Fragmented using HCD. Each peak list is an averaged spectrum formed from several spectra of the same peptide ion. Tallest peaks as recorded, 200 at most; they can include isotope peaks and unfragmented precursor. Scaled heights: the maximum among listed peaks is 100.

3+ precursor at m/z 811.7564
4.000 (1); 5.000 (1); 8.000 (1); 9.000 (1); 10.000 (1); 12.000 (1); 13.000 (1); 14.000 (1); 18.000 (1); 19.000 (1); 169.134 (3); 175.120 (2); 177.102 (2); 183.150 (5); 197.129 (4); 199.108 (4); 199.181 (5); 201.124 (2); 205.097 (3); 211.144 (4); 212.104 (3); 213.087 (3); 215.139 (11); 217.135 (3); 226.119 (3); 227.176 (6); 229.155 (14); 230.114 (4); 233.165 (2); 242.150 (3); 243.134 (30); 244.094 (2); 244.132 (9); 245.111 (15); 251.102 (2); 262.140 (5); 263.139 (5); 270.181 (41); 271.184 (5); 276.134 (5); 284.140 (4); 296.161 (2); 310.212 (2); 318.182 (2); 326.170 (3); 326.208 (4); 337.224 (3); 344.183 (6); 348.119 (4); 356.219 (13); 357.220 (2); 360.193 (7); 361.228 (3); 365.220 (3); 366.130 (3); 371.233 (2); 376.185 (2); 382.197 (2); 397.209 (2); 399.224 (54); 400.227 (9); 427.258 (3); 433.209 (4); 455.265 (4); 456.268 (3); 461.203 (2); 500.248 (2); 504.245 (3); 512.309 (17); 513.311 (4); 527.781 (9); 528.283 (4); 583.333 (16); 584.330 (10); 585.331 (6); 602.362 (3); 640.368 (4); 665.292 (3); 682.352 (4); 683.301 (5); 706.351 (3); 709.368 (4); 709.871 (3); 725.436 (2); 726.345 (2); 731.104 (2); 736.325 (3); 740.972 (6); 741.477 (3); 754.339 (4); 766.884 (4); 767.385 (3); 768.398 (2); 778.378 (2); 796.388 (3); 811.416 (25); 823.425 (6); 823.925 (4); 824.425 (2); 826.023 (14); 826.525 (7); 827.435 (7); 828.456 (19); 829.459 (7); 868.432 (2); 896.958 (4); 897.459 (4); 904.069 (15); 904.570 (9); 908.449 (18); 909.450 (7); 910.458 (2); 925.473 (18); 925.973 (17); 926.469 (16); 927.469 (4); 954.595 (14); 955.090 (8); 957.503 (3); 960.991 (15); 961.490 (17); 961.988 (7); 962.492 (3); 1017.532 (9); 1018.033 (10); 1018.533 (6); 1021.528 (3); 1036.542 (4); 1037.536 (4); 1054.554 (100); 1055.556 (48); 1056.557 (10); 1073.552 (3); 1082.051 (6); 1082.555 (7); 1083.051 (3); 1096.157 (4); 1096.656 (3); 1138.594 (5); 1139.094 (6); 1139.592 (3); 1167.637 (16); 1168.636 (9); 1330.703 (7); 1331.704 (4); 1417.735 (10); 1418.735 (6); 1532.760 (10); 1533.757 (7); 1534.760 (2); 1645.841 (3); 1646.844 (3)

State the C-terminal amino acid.
Lysine (K).

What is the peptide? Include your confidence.
ILE(co2)LAGFLDSYIPEPERAIDK
Match confidence: 0.99
Other candidates: none

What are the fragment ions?
y2 at 262.140, y5 at 602.362, y7 at 828.456, y8 at 957.503, y9 at 1054.554, y9++ at 527.781, y10 at 1167.637, y11 at 1330.703, y12 at 1417.735, y12++ at 709.368, y13 at 1532.760, y13++ at 766.884, y14 at 1645.841, y14++ at 823.425, y15++ at 896.958, y16++ at 925.473, y17++ at 960.991, y18++ at 1017.532, b2 at 227.176, y2-H2O at 244.132, y2-NH3 at 245.111, y9-H2O at 1036.542, y9-NH3 at 1037.536, b3-H2O at 382.197, a2 at 199.181, internal LAG at 242.150, internal AGF at 276.134, internal GFL at 318.182, internal DSY-H2O at 348.119, internal DSY at 366.130, internal FLD at 376.185, internal GFLD at 433.209, internal PERAID at 682.352, y9++ isotope at 528.283, y12++ isotope at 709.871, y13++ isotope at 767.385, y14++ isotope at 823.925, y14++ 2nd isotope at 824.425, y7 isotope at 829.459, y15++ isotope at 897.459, y16++ isotope at 925.973, y16++ 2nd isotope at 926.469, y17++ isotope at 961.490, y17++ 2nd isotope at 961.988, y17++ 3rd isotope at 962.492, y18++ isotope at 1018.033, y18++ 2nd isotope at 1018.533, y9 isotope at 1055.556, y9 2nd isotope at 1056.557, y10 isotope at 1168.636, y11 isotope at 1331.704, y12 isotope at 1418.735, y13 isotope at 1533.757, y13 2nd isotope at 1534.760, y14 isotope at 1646.844

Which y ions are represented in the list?
y2, y5, y7, y8, y9, y10, y11, y12, y13, y14, y15, y16, y17 and y18.

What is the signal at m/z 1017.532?
m/z 1017.532 = y18++; the last 18 residues (LAGFLDSYIPEPERAIDK), charge 2+.

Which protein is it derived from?
Elongation factor Tu 2 (tufB, P0CE48), residues 189 to 209 (not unique: other genes encoding it, 1).

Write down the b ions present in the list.
b2.